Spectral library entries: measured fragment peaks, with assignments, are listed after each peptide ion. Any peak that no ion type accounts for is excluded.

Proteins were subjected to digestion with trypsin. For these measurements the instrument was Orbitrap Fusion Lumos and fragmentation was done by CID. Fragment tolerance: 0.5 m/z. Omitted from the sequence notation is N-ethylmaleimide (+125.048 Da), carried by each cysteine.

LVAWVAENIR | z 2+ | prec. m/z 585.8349
(185.1 : 9) a2
(284.0 : 28) b3
(402.1 : 13) y3
(442.2 : 19) a4
(444.2 : 12) y7 2+
(470.2 : 32) b4
(479.7 : 21) y8 2+
(529.1 : 56) y9 2+
(531.1 : 32) y4
(569.2 : 58) b5
(570.3 : 15) b5 13C
(576.7 : 71) precursor-H2O 2+
(602.1 : 100) y5
(640.1 : 18) b6
(701.2 : 62) y6
(887.2 : 83) y7
(958.4 : 99) y8
(996.4 : 10) b9
Match probability: 99%